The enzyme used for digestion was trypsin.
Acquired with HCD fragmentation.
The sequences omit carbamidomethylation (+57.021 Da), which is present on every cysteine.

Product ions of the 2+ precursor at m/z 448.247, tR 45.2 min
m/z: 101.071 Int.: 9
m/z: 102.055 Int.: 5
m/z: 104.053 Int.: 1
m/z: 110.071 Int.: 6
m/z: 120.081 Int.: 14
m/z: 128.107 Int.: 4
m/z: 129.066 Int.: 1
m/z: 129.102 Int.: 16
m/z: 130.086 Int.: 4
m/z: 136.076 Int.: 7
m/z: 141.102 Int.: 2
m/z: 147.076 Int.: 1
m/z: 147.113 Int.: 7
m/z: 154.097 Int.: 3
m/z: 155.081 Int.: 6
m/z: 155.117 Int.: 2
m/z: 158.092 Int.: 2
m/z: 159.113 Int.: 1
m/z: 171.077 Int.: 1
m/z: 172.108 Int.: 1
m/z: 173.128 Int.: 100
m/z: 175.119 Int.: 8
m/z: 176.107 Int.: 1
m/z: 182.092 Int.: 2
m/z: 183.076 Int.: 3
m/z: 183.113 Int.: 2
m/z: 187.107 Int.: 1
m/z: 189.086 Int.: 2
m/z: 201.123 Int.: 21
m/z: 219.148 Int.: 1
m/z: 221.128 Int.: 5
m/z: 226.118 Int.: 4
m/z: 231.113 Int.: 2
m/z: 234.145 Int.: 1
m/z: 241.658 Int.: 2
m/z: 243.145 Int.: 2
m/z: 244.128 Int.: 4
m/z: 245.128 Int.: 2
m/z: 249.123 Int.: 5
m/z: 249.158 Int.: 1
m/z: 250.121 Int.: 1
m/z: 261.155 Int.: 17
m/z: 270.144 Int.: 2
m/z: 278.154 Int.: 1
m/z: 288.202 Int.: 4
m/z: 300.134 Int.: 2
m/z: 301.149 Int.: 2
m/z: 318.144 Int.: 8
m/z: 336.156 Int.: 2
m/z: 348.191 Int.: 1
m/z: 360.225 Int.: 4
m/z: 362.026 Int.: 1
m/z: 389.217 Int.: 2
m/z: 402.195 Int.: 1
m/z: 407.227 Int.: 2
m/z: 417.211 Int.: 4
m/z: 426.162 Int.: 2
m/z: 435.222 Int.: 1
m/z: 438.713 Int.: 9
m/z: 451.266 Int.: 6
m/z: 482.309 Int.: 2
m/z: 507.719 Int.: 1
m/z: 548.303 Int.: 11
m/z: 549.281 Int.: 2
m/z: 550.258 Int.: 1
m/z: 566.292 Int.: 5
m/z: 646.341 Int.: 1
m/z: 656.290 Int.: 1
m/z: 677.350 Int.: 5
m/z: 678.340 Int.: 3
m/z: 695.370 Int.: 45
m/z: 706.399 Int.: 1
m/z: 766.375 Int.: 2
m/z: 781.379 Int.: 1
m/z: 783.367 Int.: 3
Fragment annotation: y1 147.113, y2 234.145, y4 435.222, y6 695.370, b2 201.123, b3 348.191, b5 548.303, y1-H2O 129.102, y1-NH3 130.086, y4-H2O 417.211, y6-NH3 678.340, b2-H2O 183.113, a2 173.128, internal-LSNS 402.195, Imm-F 120.081
Match: ISFLSNSK (fairly confident)
Mods: none
Chemical formula: C40H66N10O13
Theoretical neutral mass: 894.4811 Da
Intensity explained: 56%
Backbone bonds with an ion: 6 of 7
Stretches of unproven order: I1-S2